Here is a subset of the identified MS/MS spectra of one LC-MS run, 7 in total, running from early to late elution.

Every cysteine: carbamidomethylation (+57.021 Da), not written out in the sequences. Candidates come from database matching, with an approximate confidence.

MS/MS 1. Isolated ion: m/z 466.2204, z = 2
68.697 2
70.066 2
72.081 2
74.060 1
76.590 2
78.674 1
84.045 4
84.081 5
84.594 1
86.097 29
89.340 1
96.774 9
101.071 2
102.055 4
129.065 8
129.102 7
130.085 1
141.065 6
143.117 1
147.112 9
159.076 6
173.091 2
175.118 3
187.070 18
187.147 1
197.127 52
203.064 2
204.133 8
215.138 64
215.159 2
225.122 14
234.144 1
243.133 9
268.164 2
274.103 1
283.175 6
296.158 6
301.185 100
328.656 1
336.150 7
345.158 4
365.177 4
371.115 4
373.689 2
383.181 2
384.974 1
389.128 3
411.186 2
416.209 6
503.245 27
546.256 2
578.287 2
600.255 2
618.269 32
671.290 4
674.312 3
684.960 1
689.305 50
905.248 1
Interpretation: EIADSDPGK
Est. probability: 0.99
Close rivals: n/a
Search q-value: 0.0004
Peak annotations:
mz,ion
301.19,y3
215.14,a2
689.31,y7
618.27,y6
86.10,Imm-L/I
503.25,y5
187.07,internal-AD
225.12,b2-H2O
243.13,b2
147.11,y1
204.13,y2
129.10,y1-H2O
336.15,y7-H2O++
296.16,b3-H2O
159.08,internal-AD-CO
283.18,y3-H2O
416.21,y4
84.08,Imm-K-NH3
345.16,y7++
102.06,a1
671.29,y7-H2O
84.05,Imm-E-H2O
389.13,internal-ADSD
70.07,Imm-P
600.26,y6-H2O
411.19,b4-H2O
203.06,internal-DS
130.09,y1-NH3
274.10,internal-ADS

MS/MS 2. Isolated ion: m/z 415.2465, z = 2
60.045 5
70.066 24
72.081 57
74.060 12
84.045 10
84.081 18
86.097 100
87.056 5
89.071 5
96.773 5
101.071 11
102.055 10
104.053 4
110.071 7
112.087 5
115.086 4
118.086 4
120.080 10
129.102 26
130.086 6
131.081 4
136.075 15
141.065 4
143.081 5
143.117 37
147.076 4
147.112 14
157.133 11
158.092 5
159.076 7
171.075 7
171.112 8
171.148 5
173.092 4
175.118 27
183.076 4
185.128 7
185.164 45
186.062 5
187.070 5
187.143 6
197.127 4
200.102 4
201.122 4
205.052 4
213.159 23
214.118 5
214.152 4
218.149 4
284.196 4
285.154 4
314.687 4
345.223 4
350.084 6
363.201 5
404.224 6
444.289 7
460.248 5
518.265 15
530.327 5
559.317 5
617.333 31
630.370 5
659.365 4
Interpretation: LVVNATGR
Est. probability: 0.95
Close rivals: n/a
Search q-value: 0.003
Peak annotations:
mz,ion
86.10,Imm-L/I
72.08,Imm-V
185.16,a2
617.33,y6
175.12,y1
213.16,b2
518.27,y5
74.06,Imm-T
159.08,internal-TG
404.22,y4
87.06,Imm-N
214.12,internal-VN
112.09,Imm-R-NH3
158.09,y1-NH3
141.07,internal-TG-H2O
285.15,internal-VNA
173.09,internal-AT
131.08,internal-TG-CO

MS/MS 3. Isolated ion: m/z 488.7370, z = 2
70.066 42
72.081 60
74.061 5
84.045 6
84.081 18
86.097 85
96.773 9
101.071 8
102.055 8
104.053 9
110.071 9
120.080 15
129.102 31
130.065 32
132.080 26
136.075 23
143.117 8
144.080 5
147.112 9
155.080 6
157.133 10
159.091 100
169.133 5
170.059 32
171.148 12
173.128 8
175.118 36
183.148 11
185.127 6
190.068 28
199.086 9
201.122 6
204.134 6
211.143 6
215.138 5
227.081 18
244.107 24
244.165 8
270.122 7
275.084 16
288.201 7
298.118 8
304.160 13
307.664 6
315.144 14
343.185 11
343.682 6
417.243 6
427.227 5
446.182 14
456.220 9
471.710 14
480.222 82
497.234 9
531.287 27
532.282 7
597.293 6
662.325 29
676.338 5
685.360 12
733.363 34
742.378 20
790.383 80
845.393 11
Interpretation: WGAMNLER
Est. probability: 0.99
Close rivals: n/a
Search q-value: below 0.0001
Peak annotations:
mz,ion
159.09,Imm-W
86.10,Imm-L/I
480.22,prec-NH3++
790.38,y7
175.12,y1
733.36,y6
662.33,y5
531.29,y4
244.11,b2
446.18,b4
315.14,b3
304.16,y2
104.05,Imm-M
102.06,Imm-E
417.24,y3
84.05,Imm-E-H2O

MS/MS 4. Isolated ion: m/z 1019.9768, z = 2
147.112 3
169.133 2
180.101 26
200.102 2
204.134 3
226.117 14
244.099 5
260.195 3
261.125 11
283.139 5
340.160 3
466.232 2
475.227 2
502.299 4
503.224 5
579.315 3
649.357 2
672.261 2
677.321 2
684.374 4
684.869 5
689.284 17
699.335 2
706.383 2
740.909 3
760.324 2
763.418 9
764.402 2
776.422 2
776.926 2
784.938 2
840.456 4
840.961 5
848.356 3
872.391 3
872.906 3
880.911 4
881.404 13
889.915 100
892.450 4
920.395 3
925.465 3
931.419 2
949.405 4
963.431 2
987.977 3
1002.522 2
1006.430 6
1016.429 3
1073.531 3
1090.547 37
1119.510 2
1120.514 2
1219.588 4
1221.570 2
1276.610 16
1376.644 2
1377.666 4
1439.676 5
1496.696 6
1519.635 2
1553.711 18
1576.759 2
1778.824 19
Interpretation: LM(ox)PQGGYGEPTEGGFNQIK
Est. probability: 0.99
Close rivals: n/a
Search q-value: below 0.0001
Peak annotations:
mz,ion
889.92,y17++
1090.55,y10
1778.82,y17
1553.71,y15
1276.61,y12
226.12,internal-PQ
881.40,y17-NH3++
261.13,b2
1496.70,y14
1439.68,y13
283.14,internal-PQG
503.22,internal-PQGGY
949.41,b9
892.45,y8
880.91,y17-H2O++
1219.59,y11
502.30,y4
147.11,y1
1073.53,y10-NH3
987.98,prec-CH4SO++
260.20,y2
340.16,internal-PQGG
963.43,y18++
649.36,y5
706.38,y6
1519.64,b15-H2O

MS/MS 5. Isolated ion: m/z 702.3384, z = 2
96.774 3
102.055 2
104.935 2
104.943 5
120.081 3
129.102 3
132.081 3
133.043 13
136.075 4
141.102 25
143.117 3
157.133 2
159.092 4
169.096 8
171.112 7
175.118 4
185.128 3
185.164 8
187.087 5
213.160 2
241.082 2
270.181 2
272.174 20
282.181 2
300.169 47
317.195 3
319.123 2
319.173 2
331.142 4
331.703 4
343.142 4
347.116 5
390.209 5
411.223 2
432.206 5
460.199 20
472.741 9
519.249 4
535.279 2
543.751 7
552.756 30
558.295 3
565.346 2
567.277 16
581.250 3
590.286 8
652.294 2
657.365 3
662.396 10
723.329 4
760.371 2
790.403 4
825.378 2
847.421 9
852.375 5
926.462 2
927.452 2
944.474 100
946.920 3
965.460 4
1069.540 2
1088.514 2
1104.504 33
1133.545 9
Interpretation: IWCPGSLAEAGSR
Est. probability: 0.99
Close rivals: n/a
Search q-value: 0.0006
Peak annotations:
mz,ion
944.47,y10
300.17,b2
1104.50,y11
552.76,y11++
272.17,a2
460.20,b3
133.04,Imm-C(cam)
472.74,y10++
847.42,y9
590.29,y6
543.75,y11-H2O++
347.12,internal-WC
390.21,y4
432.21,a3
159.09,Imm-W
519.25,y5
175.12,y1
790.40,y8
185.13,internal-LA
319.17,y3
926.46,y10-H2O
319.12,internal-WC-CO
157.13,internal-LA-CO
102.06,Imm-E
927.45,y10-NH3
Probably mixed in: GLVPAIEAADAM(ox)TK (2+, m/z 701.86): b2 171.11, b3 270.18, y6 652.29, y7 723.33, y8 852.38, y9 965.46, y11 1133.55

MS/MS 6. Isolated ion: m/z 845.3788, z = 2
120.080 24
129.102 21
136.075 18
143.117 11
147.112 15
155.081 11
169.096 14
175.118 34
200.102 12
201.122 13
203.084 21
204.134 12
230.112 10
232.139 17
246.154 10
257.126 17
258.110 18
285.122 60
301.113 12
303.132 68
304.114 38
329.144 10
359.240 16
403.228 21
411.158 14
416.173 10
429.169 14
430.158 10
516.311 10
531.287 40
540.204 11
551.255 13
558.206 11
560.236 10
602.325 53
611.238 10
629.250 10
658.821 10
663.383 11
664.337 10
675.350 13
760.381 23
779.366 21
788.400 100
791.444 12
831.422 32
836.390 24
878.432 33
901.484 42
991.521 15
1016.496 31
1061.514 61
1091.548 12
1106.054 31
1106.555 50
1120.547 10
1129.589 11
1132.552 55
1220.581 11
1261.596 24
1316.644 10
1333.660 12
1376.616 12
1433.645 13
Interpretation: AGAGGDEACIWAGDLAR
Est. probability: 0.90
Close rivals: n/a
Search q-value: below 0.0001
Peak annotations:
mz,ion
788.40,y7
1061.51,y9
1132.55,y10
602.33,y6
901.48,y8
531.29,y5
175.12,y1
1261.60,y11
257.13,b4
359.24,y3
429.17,b6
411.16,b6-H2O
1433.65,y13
301.11,internal-AGGD
200.10,b3
1376.62,y12
558.21,b7
540.20,b7-H2O
629.25,b8
611.24,b8-H2O
246.15,y2

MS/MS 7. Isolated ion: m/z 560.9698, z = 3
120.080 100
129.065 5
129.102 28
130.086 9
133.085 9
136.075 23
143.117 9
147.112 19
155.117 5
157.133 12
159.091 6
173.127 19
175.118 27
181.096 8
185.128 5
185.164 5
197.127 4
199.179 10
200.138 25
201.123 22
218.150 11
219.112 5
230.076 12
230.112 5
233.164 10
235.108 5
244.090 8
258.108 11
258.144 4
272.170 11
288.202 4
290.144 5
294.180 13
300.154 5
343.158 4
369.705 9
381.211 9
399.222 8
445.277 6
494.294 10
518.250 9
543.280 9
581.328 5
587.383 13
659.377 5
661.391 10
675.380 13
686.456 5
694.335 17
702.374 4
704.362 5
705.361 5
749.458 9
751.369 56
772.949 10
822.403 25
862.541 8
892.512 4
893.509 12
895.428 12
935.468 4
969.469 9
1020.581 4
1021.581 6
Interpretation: LSPTLSLFAGGSGQAFK
Est. probability: 0.90
Close rivals: n/a
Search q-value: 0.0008
Peak annotations:
mz,ion
120.08,Imm-F
751.37,y8
129.10,y1-H2O
822.40,y9
201.12,b2
147.11,y1
173.13,a2
294.18,y2
494.29,b5-H2O
130.09,y1-NH3
381.21,b4-H2O
969.47,y10
399.22,b4
581.33,b6-H2O
659.38,internal-PTLSLF

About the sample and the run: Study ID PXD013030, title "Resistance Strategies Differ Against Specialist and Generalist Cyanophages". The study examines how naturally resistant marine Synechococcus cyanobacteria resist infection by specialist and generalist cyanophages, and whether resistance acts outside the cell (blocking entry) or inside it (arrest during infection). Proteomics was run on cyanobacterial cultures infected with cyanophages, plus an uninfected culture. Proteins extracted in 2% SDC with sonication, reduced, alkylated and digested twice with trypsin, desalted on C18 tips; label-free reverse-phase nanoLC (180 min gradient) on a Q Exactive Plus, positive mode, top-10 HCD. Conditions of this sample: organism: Synechococcus; treatment: cyanophage infection. Proteins were proteolysed with trypsin. The method of fragmentation was HCD.